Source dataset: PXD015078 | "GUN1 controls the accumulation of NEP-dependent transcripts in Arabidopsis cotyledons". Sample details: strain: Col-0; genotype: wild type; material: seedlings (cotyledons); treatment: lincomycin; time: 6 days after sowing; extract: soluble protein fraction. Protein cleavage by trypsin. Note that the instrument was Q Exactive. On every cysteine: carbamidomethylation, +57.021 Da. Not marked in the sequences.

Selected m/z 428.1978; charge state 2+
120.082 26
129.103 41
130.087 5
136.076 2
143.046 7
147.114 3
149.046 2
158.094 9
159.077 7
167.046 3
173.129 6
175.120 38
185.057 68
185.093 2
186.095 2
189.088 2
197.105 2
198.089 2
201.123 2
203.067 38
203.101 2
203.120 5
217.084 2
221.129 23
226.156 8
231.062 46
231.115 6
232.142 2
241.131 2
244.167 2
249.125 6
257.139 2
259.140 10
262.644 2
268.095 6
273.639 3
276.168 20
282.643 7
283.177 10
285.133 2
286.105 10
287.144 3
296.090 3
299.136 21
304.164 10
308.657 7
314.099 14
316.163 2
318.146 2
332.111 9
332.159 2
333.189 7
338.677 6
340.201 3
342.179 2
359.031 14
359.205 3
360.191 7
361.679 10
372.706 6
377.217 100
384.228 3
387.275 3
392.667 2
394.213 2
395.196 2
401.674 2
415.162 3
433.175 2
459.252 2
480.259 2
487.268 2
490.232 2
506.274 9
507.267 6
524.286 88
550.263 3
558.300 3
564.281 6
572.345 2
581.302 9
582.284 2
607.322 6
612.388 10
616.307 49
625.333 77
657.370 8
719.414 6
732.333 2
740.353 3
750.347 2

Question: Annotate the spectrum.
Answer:
| m/z | ion |
|---|---|
| 175.12 | y1 +R |
| 276.17 | y2 +T |
| 377.22 | y3 +T |
| 524.29 | y4 +F |
| 262.64 | y4 2+ |
| 625.33 | y5 +T |
| 231.06 | b2 +DD |
| 332.11 | b3 +T |
| 158.09 | y1-NH3 |
| 259.14 | y2-NH3 |
| 359.21 | y3-H2O |
| 360.19 | y3-NH3 |
| 506.27 | y4-H2O |
| 607.32 | y5-H2O |
| 304.16 | y5-H2O 2+ |
| 361.68 | y6-H2O 2+ |
| 314.10 | b3-H2O |
| 203.07 | a2 |
| 189.09 | internal DT-CO |
| 217.08 | internal DT |
| 221.13 | internal TF-CO |
| 231.12 | internal TF-H2O |
| 249.13 | internal TF |
| 120.08 | imm. F |

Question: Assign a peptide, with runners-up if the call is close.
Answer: DDTFTTR
Estimated confidence: almost certain, 99%
Other contenders: none

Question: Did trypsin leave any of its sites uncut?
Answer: There are none.

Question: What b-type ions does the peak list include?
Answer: b2 and b3.

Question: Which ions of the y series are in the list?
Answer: y1, y2, y3, y4 and y5.